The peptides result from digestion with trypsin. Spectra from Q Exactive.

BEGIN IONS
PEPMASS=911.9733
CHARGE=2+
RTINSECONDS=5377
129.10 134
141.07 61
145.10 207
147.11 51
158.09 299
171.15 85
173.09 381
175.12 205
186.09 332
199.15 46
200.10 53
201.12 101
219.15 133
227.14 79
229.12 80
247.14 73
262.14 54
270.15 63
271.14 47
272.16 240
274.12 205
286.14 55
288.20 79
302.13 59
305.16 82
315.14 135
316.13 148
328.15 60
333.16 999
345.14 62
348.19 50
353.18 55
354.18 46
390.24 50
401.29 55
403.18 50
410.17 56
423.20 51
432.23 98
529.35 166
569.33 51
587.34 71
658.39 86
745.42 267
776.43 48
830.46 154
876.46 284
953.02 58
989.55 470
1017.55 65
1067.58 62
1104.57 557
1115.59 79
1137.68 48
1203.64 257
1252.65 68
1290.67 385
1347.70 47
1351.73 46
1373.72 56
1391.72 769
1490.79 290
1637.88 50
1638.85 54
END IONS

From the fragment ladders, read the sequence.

At charge 2+, a precursor m/z of 911.9733 gives a neutral mass of 1821.932 Da.

The y ions, taken from the C-terminus, build up from water plus a proton (19.018):
y1 175.12: +156.10 = R
y2 288.20: +113.08 = L/I
y3 401.29: +113.09 = L/I
y4 529.35: +128.06 = Q
y5 658.39: +129.04 = E
y6 745.42: +87.03 = S
y7 876.46: +131.04 = M
y8 989.55: +113.09 = L/I
y9 1104.57: +115.02 = D
y10 1203.64: +99.07 = V
y11 1290.67: +87.03 = S
y12 1391.72: +101.05 = T
y13 1490.79: +99.07 = V
Beyond the last y ion, up to the whole peptide (MH+): 332.15 = a stretch that the mass alone does not identify

Reading from the N-terminal end, the b series starts at a proton (1.007):
b2 186.09: +185.08 = a gap (could be A + N, or G + Q, in either order)
b3 333.16: +147.07 = F
b4 432.23: +99.07 = V

These steps get as far as [185.08 Da]FVTSVDLMSEQLLR, leaving the gaps open. Read L as L or I.

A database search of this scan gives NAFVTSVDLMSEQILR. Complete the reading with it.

NA weighs 185.080, for the gap of 185.08.
Peptide mass: 1821.929 Da (calculated).

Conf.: secure
Identified fragments: 158.09 (a2) | 175.12 (y1) | 186.09 (b2) | 201.12 (int VT) | 219.15 (int FV-CO) | 229.12 (int DL) | 247.14 (int FV) | 288.20 (y2) | 302.13 (int SVD) | 305.16 (a3) | 315.14 (b3-H2O) | 316.13 (b3-NH3) | 333.16 (b3) | 345.14 (int SEQ) | 348.19 (int FVT) | 401.29 (y3) | 403.18 (int TSVD) | 432.23 (b4) | 529.35 (y4) | 658.39 (y5) | 745.42 (y6) | 876.46 (y7) | 989.55 (y8) | 1104.57 (y9) | 1203.64 (y10) | 1290.67 (y11) | 1373.72 (y12-H2O) | 1391.72 (y12) | 1490.79 (y13)